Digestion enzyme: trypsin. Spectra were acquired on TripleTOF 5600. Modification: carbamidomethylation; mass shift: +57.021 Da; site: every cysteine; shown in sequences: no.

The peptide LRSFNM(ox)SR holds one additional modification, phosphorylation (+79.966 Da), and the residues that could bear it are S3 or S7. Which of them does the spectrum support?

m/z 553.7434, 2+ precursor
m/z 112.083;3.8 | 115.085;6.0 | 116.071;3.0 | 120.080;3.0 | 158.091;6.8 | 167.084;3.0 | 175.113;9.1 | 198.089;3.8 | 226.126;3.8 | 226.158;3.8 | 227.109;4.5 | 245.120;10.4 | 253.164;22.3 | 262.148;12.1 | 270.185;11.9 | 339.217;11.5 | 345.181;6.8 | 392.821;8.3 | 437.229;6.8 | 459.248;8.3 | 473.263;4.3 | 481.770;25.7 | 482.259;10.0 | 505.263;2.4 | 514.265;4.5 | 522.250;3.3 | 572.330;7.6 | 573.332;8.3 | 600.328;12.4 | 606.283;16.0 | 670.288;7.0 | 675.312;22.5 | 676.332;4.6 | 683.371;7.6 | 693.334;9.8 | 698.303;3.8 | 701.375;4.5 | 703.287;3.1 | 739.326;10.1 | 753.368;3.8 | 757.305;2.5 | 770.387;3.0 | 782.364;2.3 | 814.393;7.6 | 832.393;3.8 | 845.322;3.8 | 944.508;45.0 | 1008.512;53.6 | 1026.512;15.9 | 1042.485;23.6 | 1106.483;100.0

Answer: S3 (LRS(ph)FNM(ox)SR). Evidence: y2 at 262.148, y5 at 670.288 and b5 at 698.303. Fits S3. Does not fit S7.

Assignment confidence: 0.98
Assigned peaks: 1106.483: parent, 253.164: b2-NH3, 600.328: b5-H3PO4, 262.148: y2, 339.217: b3-H3PO4, 245.120: y2-NH3, 739.326: y6-H3PO4, 670.288: y5, 158.091: y1-NH3, 698.303: b5, 845.322: b6, 120.080: imm(F)